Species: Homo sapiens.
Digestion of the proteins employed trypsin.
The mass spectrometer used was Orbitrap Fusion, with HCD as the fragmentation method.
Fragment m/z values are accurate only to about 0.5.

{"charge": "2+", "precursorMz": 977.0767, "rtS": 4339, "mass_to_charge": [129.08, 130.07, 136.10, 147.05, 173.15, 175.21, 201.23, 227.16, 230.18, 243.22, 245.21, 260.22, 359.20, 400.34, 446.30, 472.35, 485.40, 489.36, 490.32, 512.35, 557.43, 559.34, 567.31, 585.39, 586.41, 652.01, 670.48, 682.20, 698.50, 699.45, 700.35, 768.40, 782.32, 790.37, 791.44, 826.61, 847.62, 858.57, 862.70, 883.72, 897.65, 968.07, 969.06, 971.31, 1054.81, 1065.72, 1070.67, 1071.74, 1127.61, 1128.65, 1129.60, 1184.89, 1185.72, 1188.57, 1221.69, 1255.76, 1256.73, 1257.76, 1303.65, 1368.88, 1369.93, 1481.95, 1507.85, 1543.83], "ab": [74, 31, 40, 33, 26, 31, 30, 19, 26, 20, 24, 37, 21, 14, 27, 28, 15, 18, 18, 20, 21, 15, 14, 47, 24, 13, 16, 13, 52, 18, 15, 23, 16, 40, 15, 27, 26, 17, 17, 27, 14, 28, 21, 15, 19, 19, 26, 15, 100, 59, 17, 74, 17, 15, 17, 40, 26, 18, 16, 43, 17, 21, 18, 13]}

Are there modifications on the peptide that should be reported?
Modifications to report: none.

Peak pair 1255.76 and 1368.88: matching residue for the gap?
Observed difference: 113.12. Matching residue: leucine or isoleucine (L/I). Residue mass: 113.08.

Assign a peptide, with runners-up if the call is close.
TKEILLKGPDWILGEIK
Probability: 99%

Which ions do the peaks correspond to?
y1 = 147.05, y2 = 260.22, y4 = 446.30, y5 = 559.34, y7 = 858.57, y9 = 1070.67, y10 = 1127.61, y11 = 1255.76, y12 = 1368.88, y13 = 1481.95, y15^2 = 862.70, b2 = 230.18, b3 = 359.20, b4 = 472.35, b5 = 585.39, b6 = 698.50, b7 = 826.61, b8 = 883.72, b13 = 1507.85, b15^2 = 847.62, y1-H2O = 129.08, y2-NH3 = 243.22, b5-H2O = 567.31, a5 = 557.43, a6 = 670.48, p-H2O^2 = 968.07, b5 iso1 = 586.41, b6 iso1 = 699.45, y9 iso1 = 1071.74, y10 iso1 = 1128.65, y11 iso1 = 1256.73, y12 iso1 = 1369.93